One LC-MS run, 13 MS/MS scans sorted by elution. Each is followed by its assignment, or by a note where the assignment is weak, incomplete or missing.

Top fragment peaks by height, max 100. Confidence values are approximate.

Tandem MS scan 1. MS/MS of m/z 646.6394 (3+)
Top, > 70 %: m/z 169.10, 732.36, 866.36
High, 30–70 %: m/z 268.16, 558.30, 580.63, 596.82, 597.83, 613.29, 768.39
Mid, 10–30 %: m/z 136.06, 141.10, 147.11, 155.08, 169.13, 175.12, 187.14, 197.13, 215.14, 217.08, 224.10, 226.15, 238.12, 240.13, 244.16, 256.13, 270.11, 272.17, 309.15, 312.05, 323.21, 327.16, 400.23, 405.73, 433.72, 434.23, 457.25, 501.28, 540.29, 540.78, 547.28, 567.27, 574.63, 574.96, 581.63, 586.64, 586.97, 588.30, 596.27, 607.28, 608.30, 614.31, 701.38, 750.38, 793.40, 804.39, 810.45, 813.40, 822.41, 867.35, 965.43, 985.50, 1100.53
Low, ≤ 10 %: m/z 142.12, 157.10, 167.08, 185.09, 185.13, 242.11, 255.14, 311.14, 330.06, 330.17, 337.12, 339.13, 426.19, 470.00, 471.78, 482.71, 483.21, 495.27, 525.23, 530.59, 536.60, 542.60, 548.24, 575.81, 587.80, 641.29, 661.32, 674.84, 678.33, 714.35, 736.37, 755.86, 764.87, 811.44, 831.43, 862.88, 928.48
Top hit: LTPGS(+79.97)SSKN(+0.98)GPVSSGTGAPR
Match probability: 0.90
Observed mass: 1936.896 Da
Interpreted peaks: 175.12 is y1; 187.14 is a2; 197.13 is b2-H2O; 215.14 is b2; 238.12 is int(TPG-H2O); 255.14 is y2-NH3; 256.13 is int(TPG); 270.11 is int(N(+0.98)GP); 272.17 is y2; 327.16 is int(TGAP); 400.23 is y4; 501.28 is y5; 540.29 is y6-H2O; 558.30 is y6; 714.35 is y8-H2O; 732.36 is y8; 764.87 is y17-H3PO4²⁺; 813.40 is y18-H3PO4²⁺; 831.43 is y9; 928.48 is y10; 985.50 is y11; 1100.53 is y12

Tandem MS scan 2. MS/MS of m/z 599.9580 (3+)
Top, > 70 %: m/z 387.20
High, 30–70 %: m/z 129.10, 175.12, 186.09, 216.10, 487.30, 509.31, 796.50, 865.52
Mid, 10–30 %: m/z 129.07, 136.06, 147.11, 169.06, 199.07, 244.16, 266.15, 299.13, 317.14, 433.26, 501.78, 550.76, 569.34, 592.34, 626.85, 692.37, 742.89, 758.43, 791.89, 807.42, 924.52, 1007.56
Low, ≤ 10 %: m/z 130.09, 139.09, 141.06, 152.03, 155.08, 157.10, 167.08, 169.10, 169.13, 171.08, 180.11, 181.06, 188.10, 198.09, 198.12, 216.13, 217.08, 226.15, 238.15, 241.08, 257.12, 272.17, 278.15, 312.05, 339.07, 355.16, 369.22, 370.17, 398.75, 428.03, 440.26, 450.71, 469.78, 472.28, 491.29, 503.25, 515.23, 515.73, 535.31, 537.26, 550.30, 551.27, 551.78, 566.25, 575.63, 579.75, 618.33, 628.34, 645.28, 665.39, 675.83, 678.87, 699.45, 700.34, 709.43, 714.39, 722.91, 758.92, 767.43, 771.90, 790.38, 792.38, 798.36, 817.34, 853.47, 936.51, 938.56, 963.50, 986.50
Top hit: TNTMN(+0.98)GSKS(+79.97)PVISRPK
Match probability: 0.90
Observed mass: 1796.852 Da
Interpreted peaks: 129.10 is y1-H2O; 130.09 is y1-NH3; 147.11 is y1; 188.10 is a2; 198.09 is b2-H2O; 199.07 is b2-NH3; 216.10 is b2; 226.15 is y2-H2O; 244.16 is y2; 299.13 is b3-H2O; 317.14 is b3; 398.75 is y7²⁺; 433.26 is y8-H3PO4²⁺; 487.30 is y4; 550.76 is b11-H3PO4²⁺; 569.34 is y11-H3PO4²⁺; 618.33 is y11²⁺; 626.85 is y12-H3PO4²⁺; 675.83 is y12²⁺; 692.37 is y13-H3PO4²⁺; 699.45 is y6; 742.89 is y14-H3PO4²⁺; 791.89 is y14²⁺; 796.50 is y7; 817.34 is b8-H2O; 865.52 is y8-H3PO4; 963.50 is y8

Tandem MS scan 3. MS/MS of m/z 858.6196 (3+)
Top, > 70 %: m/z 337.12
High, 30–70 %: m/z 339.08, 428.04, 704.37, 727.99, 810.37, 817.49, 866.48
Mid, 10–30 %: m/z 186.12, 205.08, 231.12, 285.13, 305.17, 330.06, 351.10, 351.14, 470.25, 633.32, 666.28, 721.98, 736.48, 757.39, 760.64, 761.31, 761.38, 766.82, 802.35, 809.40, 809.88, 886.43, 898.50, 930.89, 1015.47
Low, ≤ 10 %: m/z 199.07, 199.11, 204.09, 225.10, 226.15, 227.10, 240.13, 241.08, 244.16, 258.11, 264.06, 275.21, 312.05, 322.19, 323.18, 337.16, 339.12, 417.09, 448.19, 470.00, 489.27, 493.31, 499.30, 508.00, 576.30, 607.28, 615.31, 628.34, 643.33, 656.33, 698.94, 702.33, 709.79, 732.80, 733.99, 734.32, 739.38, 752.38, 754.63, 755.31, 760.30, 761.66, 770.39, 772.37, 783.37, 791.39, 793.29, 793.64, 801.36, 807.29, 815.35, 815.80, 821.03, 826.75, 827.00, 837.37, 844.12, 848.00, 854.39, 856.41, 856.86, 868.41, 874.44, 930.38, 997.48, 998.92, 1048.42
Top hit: GKHFYS(+79.97)S(+79.97)S(+79.97)ES(+79.97)EEEEESHKK
Match probability: 0.85
Observed mass: 2572.837 Da
Interpreted peaks: 186.12 is b2; 275.21 is y2; 305.17 is b3-H2O; 323.18 is b3; 470.25 is b4; 499.30 is y4; 607.28 is y10-H3PO4²⁺; 615.31 is b5-H2O; 628.34 is y5; 633.32 is b5; 702.33 is b6-H3PO4; 739.38 is y6-H2O; 757.39 is y6; 868.41 is y7-H2O; 886.43 is y7; 1015.47 is y8

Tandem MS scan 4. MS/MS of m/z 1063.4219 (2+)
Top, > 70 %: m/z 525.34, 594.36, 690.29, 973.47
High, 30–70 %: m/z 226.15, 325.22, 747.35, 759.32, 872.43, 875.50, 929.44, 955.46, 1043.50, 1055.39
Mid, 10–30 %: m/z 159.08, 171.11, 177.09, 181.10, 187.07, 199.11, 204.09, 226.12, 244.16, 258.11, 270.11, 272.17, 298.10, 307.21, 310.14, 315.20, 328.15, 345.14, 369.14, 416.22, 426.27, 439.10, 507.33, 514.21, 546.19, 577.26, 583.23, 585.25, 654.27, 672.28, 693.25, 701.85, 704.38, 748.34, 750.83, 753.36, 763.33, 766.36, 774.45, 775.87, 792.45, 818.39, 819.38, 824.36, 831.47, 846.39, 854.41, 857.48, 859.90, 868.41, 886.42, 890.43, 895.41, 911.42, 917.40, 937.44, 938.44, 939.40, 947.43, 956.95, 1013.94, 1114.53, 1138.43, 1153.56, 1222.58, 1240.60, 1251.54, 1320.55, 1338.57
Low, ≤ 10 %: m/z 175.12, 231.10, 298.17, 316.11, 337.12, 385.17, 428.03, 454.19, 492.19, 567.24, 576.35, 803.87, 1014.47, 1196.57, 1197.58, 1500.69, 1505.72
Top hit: KPVTVS(+79.97)PTT(+79.97)PTS(+79.97)PTEGEAS
Match probability: 0.85
Alternative assignments: KPVTVS(+79.97)PTT(+79.97)PT(+79.97)SPTEGEAS - 0.10
Observed mass: 2124.829 Da
Interpreted peaks (best match): 159.08 is y2-H2O; 177.09 is y2; 226.15 is b2; 258.11 is int(GEA); 298.10 is int(EGE-H2O); 298.17 is int(PVT); 307.21 is b3-H2O; 310.14 is int(PTE-H2O); 316.11 is int(EGE); 325.22 is b3; 328.15 is int(PTE); 345.14 is y4-H2O; 385.17 is int(PTEG); 426.27 is b4; 492.19 is y5; 507.33 is b5-H2O; 514.21 is int(PTEGE); 525.34 is b5; 585.25 is int(PTEGEA); 594.36 is b6-H3PO4; 672.28 is y7-H2O; 690.29 is y7; 693.25 is int(PTS(+79.97)PTE); 759.32 is y8-H3PO4; 792.45 is b8-H3PO4; 872.43 is b8-H2O; 890.43 is b8; 973.47 is b9-H3PO4; 1055.39 is y10; 1138.43 is y11-H3PO4; 1251.54 is b11-H2O; 1338.57 is b12-H3PO4

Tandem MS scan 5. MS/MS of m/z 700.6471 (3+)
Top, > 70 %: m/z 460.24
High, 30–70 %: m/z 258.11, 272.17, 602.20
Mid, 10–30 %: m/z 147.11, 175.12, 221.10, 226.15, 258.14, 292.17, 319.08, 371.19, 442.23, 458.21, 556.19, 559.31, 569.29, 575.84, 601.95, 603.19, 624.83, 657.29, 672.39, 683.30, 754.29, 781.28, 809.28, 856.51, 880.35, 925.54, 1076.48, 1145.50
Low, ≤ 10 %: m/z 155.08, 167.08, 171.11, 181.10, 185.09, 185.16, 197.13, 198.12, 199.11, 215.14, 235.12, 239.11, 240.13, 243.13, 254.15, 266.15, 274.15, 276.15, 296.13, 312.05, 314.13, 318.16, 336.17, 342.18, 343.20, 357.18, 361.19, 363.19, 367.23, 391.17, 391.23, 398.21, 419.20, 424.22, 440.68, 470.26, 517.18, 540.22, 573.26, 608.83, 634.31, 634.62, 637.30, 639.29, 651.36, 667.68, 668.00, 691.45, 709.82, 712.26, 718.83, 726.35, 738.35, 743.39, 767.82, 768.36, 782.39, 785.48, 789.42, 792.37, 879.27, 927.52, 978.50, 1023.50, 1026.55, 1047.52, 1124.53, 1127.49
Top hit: TPHT(+79.97)PGT(+79.97)PKS(+79.97)AILVPSEK
Match probability: 0.85
Alternative assignments: T(+79.97)PHTPGT(+79.97)PKS(+79.97)AILVPSEK - 0.15
Observed mass: 2098.919 Da
Interpreted peaks (best match): 147.11 is y1; 171.11 is a2; 181.10 is b2-H2O; 199.11 is b2; 258.14 is y2-H2O; 276.15 is y2; 296.13 is int(PSE-H2O); 314.13 is int(PSE); 318.16 is b3-H2O; 336.17 is b3; 363.19 is y3; 419.20 is b4-H3PO4; 442.23 is y4-H2O; 460.24 is y4; 517.18 is b4; 559.31 is y5; 575.84 is y11-H3PO4²⁺; 624.83 is y11²⁺; 672.39 is y6; 743.39 is y14-H3PO4²⁺; 754.29 is b7-H3PO4; 785.48 is y7; 792.37 is y14²⁺; 856.51 is y8; 925.54 is y9-H3PO4; 1023.50 is y9

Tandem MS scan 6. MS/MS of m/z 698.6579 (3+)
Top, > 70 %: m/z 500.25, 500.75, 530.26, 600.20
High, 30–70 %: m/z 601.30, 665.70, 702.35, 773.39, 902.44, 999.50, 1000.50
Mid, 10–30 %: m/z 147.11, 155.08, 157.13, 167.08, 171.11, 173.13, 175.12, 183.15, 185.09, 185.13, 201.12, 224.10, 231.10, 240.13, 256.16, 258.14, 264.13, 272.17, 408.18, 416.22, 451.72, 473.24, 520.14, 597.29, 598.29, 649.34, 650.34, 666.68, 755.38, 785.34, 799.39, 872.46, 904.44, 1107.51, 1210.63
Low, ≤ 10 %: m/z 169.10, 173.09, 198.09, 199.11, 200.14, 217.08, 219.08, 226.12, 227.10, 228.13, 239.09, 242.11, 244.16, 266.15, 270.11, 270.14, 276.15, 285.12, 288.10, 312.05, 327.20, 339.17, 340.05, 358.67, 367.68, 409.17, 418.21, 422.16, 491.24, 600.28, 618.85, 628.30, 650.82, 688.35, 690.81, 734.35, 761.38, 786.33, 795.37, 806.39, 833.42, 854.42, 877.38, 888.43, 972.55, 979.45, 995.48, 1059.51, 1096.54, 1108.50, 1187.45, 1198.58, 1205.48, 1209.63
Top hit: SLS(+79.97)QSQGDPLPPAHTGTYR picked at isotope +2
Match probability: 0.50
Alternative assignments: SLSQS(+79.97)QGDPLPPAHTGTYR picked at isotope +2 - 0.40; S(+79.97)LSQSQGDPLPPAHTGTYR picked at isotope +2 - 0.05
Observed mass: 2092.952 Da (M+2 peak)
Interpreted peaks (best match): 173.13 is a2; 175.12 is y1; 201.12 is b2; 266.15 is int(PPA); 270.11 is int(GDP); 270.14 is b3-H3PO4; 358.67 is y6-H2O²⁺; 367.68 is y6²⁺; 451.72 is y8²⁺; 491.24 is y9-H2O²⁺; 500.25 is y9²⁺; 500.75 is y9²⁺ isotope; 597.29 is y5; 734.35 is y6; 755.38 is y14²⁺; 785.34 is b8-H3PO4; 902.44 is y8; 995.48 is b10-H3PO4; 999.50 is y9; 1000.50 is y9 isotope; 1209.63 is y11; 1210.63 is y11 isotope

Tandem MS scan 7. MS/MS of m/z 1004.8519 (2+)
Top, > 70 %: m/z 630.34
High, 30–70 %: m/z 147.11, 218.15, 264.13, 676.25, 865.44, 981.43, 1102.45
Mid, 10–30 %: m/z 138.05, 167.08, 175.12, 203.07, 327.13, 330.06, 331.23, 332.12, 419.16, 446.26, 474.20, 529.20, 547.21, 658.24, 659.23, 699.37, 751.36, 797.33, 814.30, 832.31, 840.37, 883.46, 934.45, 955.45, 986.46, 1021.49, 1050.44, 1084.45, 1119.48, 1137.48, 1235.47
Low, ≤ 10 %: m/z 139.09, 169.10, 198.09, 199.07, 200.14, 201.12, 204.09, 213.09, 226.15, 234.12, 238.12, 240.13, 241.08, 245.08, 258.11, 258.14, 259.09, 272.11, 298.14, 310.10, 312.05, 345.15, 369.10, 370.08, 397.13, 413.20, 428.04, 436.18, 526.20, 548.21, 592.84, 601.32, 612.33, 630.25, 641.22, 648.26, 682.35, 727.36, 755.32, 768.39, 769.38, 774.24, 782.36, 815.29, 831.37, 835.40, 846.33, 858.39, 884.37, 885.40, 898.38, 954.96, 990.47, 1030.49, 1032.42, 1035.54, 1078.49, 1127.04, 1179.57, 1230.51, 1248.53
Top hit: DSFS(+79.97)QESS(+79.97)PSS(+79.97)PSDLAK
Match probability: 0.90
Observed mass: 2007.689 Da
Interpreted peaks: 147.11 is y1; 200.14 is y2-H2O; 201.12 is y2-NH3; 203.07 is b2; 218.15 is y2; 258.11 is int(QE); 331.23 is y3; 332.12 is b3-H2O; 413.20 is int(PSDL); 419.16 is b4-H3PO4; 446.26 is y4; 547.21 is b5-H3PO4; 612.33 is y6-H2O; 630.34 is y6; 676.25 is b6-H3PO4; 699.37 is y7-H3PO4; 774.24 is b6; 797.33 is y7; 883.46 is y9-H3PO4; 884.37 is y8; 981.43 is y9; 1050.44 is y10-H3PO4; 1137.48 is y11-H3PO4; 1235.47 is y11

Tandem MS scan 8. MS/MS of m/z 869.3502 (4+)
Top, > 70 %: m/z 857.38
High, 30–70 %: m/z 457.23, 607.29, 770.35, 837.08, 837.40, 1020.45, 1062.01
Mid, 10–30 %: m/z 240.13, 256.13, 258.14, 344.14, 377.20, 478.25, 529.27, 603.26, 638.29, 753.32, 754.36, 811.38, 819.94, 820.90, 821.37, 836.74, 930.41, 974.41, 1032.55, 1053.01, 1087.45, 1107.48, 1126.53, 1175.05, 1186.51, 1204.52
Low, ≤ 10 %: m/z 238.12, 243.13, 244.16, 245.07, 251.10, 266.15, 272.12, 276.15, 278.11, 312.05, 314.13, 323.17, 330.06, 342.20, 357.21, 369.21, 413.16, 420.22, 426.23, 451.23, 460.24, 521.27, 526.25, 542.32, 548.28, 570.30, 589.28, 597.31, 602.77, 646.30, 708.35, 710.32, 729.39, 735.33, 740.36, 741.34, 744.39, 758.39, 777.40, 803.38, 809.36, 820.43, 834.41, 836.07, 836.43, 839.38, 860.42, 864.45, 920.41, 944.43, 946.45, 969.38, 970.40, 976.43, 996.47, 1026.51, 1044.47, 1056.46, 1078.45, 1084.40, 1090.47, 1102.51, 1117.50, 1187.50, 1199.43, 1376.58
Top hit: LLDDISN(+0.98)GY(+79.97)DDSEDGGHTLGDPSYSYETTEK
Match probability: 0.40
Alternative assignments: LLDDISNGYDDS(+79.97)EDGGHTLGDPSYSYETTEK picked at isotope +1 - 0.30; LLDDISNGYDDSEDGGHT(+79.97)LGDPSYSYETTEK picked at isotope +1 - 0.15
Observed mass: 3473.372 Da
Interpreted peaks (best match): 245.07 is int(ED); 251.10 is int(SY); 258.14 is y2-H2O; 276.15 is y2; 342.20 is b3; 344.14 is int(LDD); 377.20 is y3; 457.23 is b4; 460.24 is y4-H2O; 478.25 is y4; 542.32 is a5; 570.30 is b5; 589.28 is y5-H2O; 602.77 is y10²⁺; 607.29 is y5; 753.32 is y6-NH3; 754.36 is b7-H2O; 770.35 is y6; 811.38 is b8-H2O; 839.38 is y7-H2O; 857.38 is y7; 970.40 is y18-NH3²⁺; 1020.45 is y8; 1078.45 is y20-NH3²⁺; 1107.48 is y9; 1186.51 is y10-H2O; 1187.50 is y10-NH3; 1204.52 is y10; 1376.58 is y12

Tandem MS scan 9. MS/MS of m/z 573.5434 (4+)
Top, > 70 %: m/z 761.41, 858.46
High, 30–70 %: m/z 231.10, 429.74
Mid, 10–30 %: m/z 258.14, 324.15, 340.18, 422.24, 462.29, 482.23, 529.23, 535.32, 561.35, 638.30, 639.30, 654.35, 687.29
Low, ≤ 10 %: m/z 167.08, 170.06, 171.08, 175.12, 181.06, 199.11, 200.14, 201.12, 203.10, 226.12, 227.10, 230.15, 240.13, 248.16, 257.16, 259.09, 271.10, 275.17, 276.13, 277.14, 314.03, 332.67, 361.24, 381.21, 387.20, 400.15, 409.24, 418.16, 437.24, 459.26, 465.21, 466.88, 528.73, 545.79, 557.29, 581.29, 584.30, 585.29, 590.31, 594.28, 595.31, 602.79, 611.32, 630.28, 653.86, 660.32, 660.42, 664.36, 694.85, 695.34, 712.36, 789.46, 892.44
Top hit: KTDHLS(+79.97)IDKSNIPPEIFQK picked at isotope +1
Match probability: 0.85
Alternative assignments: KTDHLSIDKS(+79.97)NIPPEIFQK picked at isotope +1 - 0.10
Observed mass: 2290.144 Da (M+1 peak)
Interpreted peaks (best match): 199.11 is b5³⁺; 227.10 is int(PE); 230.15 is b2; 257.16 is y2-H2O; 258.14 is y2-NH3; 275.17 is y2; 276.13 is int(FQ); 324.15 is int(PPE); 332.67 is b6-H3PO4²⁺; 340.18 is int(PEI); 381.21 is y6²⁺; 422.24 is y3; 429.74 is y7²⁺; 437.24 is int(IPPE); 465.21 is b4-NH3; 482.23 is b4; 535.32 is y4; 584.30 is int(PPEIF); 595.31 is b5; 611.32 is b11-H3PO4²⁺; 664.36 is y5; 712.36 is int(PPEIFQ); 761.41 is y6; 858.46 is y7; 892.44 is b8-H3PO4

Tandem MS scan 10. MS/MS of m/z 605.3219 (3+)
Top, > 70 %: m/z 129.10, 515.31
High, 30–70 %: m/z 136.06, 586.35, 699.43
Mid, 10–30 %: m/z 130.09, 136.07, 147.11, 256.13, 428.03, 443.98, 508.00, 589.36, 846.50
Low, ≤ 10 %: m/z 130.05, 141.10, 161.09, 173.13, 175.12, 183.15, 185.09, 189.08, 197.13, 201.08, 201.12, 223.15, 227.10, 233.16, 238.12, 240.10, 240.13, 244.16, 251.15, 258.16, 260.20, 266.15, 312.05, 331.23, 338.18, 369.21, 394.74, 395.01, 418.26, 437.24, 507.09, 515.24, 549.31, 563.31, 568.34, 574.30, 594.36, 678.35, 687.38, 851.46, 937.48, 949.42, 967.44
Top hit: TSS(+79.97)PVKSSLFLAPSALK picked at isotope +1
Match probability: 0.70
Alternative assignments: TSSPVKS(+79.97)SLFLAPSALK picked at isotope +1 - 0.15; TSSPVKSS(+79.97)LFLAPSALK picked at isotope +1 - 0.10
Observed mass: 1812.944 Da (M+1 peak)
Interpreted peaks (best match): 129.10 is y1-H2O; 130.09 is y1-NH3; 147.11 is y1; 161.09 is a2; 185.09 is int(PS); 189.08 is b2; 197.13 is int(PV); 201.12 is y4-NH3²⁺; 238.12 is int(APS-H2O); 256.13 is int(APS); 258.16 is y5²⁺; 260.20 is y2; 331.23 is y3; 369.21 is int(LAPS); 418.26 is y4; 515.31 is y5; 568.34 is y6-H2O; 586.35 is y6; 699.43 is y7; 846.50 is y8; 967.44 is b9

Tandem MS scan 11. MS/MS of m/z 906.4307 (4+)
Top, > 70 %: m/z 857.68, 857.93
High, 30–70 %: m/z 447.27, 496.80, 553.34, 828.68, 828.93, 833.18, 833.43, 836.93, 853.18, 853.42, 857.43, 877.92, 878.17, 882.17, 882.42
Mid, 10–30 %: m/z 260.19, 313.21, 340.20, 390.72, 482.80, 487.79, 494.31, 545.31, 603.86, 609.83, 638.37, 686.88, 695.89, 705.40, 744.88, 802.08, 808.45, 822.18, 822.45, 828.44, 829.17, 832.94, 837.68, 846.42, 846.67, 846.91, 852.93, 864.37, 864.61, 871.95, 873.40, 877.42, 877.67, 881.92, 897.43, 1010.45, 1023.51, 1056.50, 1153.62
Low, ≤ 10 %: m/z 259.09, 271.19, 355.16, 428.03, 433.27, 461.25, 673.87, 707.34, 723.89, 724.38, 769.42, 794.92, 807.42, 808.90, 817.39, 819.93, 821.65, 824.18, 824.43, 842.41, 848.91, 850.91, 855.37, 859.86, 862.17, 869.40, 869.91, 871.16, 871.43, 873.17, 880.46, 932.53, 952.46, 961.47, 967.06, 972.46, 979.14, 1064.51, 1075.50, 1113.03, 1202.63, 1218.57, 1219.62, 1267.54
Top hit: RRPTPATLVLTS(+79.97)DQS(+79.97)S(+79.97)PEIDEDRIPNPHLK
Match probability: 0.85
Alternative assignments: RRPTPATLVLT(+79.97)SDQS(+79.97)S(+79.97)PEIDEDRIPNPHLK - 0.10
Observed mass: 3621.694 Da
Interpreted peaks (best match): 260.19 is y2; 313.21 is b2; 340.20 is b6²⁺; 390.72 is b7²⁺; 447.27 is b8²⁺; 487.79 is y8²⁺; 494.31 is y4; 496.80 is b9²⁺; 545.31 is y9²⁺; 553.34 is b10²⁺; 603.86 is b11²⁺; 609.83 is y10²⁺; 638.37 is b12-H3PO4²⁺; 695.89 is b13-H3PO4²⁺; 705.40 is y6; 723.89 is y12²⁺; 744.88 is b13²⁺; 808.90 is b14²⁺; 836.93 is y14²⁺; 871.43 is y15-H3PO4²⁺; 881.92 is precursor-H3PO4⁴⁺; 882.17 is precursor-H3PO4⁴⁺ isotope; 882.42 is precursor-H3PO4⁴⁺ 2nd isotope; 1267.54 is b21²⁺

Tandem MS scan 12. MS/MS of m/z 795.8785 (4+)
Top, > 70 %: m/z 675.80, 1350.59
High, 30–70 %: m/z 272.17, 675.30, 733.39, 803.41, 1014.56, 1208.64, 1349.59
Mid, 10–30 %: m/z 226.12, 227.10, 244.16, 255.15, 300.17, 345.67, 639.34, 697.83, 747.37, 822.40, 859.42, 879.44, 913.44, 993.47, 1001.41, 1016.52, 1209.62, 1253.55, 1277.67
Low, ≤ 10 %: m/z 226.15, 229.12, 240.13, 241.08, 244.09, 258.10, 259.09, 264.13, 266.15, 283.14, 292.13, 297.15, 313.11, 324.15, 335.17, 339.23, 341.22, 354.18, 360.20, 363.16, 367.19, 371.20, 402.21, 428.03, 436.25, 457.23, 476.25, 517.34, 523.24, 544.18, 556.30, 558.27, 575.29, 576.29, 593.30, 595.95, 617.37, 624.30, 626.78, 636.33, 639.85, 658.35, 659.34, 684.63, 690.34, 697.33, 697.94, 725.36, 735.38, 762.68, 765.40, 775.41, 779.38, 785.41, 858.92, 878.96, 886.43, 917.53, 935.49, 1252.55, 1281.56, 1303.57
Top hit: HSHTIGGLPESDDQSELPS(+79.97)PPALPMSLSAK picked at isotope +2
Match probability: 0.80
Observed mass: 3179.485 Da (M+2 peak)
Interpreted peaks: 345.67 is b7²⁺; 367.19 is y7²⁺; 402.21 is b8²⁺; 556.30 is y11²⁺; 558.27 is b5-H2O; 576.29 is b5; 636.33 is y6; 639.34 is y13-H3PO4²⁺; 690.34 is b7; 733.39 is y7; 775.41 is a8; 785.41 is b8-H2O; 803.41 is b8; 917.53 is y9; 1014.56 is y10; 1277.67 is y13-H3PO4

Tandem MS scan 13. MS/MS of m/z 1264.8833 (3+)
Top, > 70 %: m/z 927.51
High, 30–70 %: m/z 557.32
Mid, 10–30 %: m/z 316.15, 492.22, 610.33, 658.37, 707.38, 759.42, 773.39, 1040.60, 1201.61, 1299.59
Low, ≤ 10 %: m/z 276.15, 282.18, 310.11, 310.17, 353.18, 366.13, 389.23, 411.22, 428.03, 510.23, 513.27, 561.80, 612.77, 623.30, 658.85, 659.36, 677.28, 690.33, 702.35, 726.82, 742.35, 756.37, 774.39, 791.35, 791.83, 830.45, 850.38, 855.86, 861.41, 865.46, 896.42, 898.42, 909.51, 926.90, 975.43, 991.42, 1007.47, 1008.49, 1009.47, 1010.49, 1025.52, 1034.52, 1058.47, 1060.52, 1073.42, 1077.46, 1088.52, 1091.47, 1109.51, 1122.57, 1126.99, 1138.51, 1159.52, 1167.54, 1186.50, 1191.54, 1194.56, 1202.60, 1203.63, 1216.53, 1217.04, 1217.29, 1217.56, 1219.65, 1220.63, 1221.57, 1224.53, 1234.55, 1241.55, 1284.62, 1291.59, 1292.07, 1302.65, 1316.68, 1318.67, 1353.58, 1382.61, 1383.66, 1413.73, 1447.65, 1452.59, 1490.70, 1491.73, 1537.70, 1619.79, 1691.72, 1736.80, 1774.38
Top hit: GHDLS(+79.97)PLASDILTNTSGS(+79.97)MDEGDDYLPATTPALEK picked at isotope +1
Match probability: 0.35
Alternative assignments: GHDLS(+79.97)PLASDILTNTS(+79.97)GSMDEGDDYLPATTPALEK picked at isotope +1 - 0.35; GHDLS(+79.97)PLASDILTNT(+79.97)SGSMDEGDDYLPATTPALEK picked at isotope +1 - 0.20
Observed mass: 3791.628 Da (M+1 peak)
Interpreted peaks (best match): 276.15 is y2; 282.18 is int(PLA); 310.11 is b3; 316.15 is int(SDI); 389.23 is y3; 411.22 is int(PALE); 492.22 is b5-H3PO4; 557.32 is y5; 658.37 is y6; 702.35 is b7-H3PO4; 759.42 is y7; 773.39 is b8-H3PO4; 830.45 is y8; 909.51 is y9-H2O; 927.51 is y9; 975.43 is b10-H3PO4; 1040.60 is y10; 1073.42 is b10; 1088.52 is b11-H3PO4; 1186.50 is b11; 1201.61 is b12-H3PO4; 1203.63 is y11; 1299.59 is b12; 1302.65 is b13-H3PO4; 1318.67 is y12; 1382.61 is b13-H2O; 1447.65 is y28-H3PO4²⁺; 1452.59 is y27-NH3²⁺; 1490.70 is y14

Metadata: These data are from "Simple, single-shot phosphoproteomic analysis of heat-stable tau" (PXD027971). Species in the dataset: Macaca mulatta and Rattus norvegicus. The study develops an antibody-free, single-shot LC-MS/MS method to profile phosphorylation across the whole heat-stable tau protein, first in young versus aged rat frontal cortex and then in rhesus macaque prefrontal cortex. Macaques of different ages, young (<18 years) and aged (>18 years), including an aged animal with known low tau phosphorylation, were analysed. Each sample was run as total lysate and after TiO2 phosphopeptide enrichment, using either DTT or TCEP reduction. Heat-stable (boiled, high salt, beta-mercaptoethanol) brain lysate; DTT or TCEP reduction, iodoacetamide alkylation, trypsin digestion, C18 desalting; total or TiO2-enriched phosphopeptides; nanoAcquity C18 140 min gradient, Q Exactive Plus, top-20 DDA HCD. Experimental condition: material: dorsolateral prefrontal cortex; time: 25.3 years of age; age group: aged; extract: heat-stable fraction, TiO2 phosphopeptide enrichment. The protein sample was treated with trypsin for digestion.